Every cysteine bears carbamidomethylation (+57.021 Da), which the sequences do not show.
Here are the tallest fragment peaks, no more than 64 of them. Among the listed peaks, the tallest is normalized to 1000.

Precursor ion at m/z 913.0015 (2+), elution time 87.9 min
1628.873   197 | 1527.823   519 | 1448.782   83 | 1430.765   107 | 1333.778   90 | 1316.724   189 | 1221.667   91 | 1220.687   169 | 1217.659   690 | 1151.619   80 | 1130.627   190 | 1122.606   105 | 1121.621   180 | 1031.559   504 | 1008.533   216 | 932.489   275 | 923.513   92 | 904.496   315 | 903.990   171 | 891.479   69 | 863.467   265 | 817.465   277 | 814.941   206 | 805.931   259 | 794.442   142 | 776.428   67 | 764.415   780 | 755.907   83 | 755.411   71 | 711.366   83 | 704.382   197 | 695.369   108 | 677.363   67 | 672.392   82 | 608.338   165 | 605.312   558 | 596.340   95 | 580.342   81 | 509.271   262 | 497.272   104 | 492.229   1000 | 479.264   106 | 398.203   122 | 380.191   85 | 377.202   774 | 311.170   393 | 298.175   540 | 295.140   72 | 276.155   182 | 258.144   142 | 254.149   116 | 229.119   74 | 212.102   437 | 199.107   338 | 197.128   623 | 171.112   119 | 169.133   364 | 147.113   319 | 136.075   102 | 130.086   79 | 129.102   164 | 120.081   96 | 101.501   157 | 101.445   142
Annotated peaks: 147.113 [y1+ +K] | 276.155 [y2+ +E] | 377.202 [y3+ +T] | 492.229 [y4+ +N(+0.98)] | 605.312 [y5+ +I] | 704.382 [y6+ +V] | 817.465 [y7+ +L] | 932.489 [y8+ +D] | 1031.559 [y9+ +V] | 1130.627 [y10+ +V] | 1217.659 [y11+ +S] | 1316.724 [y12+ +V] | 1430.765 [y13+ +N] | 1527.823 [y14+ +P] | 764.415 [y14++] | 1628.873 [y15+ +T] | 814.941 [y15++] | 863.467 [y16++ +P] | 197.128 [b2+ +VP] | 298.175 [b3+ +T] | 509.271 [b5+ +PN] | 608.338 [b6+ +V] | 695.369 [b7+ +S] | 794.442 [b8+ +V] | 1008.533 [b10+ +VD] | 1121.621 [b11+ +L] | 1220.687 [b12+ +V] | 1333.778 [b13+ +I] | 129.102 [y1-H2O+] | 130.086 [y1-NH3+] | 258.144 [y2-H2O+] | 755.411 [y14-H2O++] | 755.907 [y14-NH3++] | 805.931 [y15-H2O++] | 677.363 [b7-H2O+] | 776.428 [b8-H2O+] | 169.133 [a2+] | 580.342 [a6+] | 903.990 [precursor-H2O++] | 171.112 [PT-CO internal] | 199.107 [PT internal] | 212.102 [PN internal] | 229.119 [DL internal] | 311.170 [PNV internal] | 398.203 [PNVS internal] | 497.272 [PNVSV internal] | 596.340 [PNVSVV internal] | 904.496 [precursor-H2O++ isotope]
Best hit: VPTPNVSVVDLVIN(+0.98)TEK
Confidence in the match: very strong
Molecular formula: C81H137N19O28
Precursor error: +0.2 ppm
Share of listed intensity explained: 89%
Bond coverage: 16 of 16
Protein match: Glyceraldehyde-3-phosphate dehydrogenase (AXG93_812s1060, A0A176VZ06)
Species: Marchantia polymorpha
Order not fixed by the main ion series: none

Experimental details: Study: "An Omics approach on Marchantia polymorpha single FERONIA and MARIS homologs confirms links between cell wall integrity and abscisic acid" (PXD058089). Organism of origin: Marchantia polymorpha. Sample conditions: run type: fraction series; material: thallus with rhizoids; pooled conditions: Tak-1, Tak-2, Mpfer-1, Mpmri-1; extract: strong cation exchange fractionation; fraction: SCX fraction 5. Proteins were digested with trypsin. MS/MS on Q Exactive Plus, fragmentation by HCD.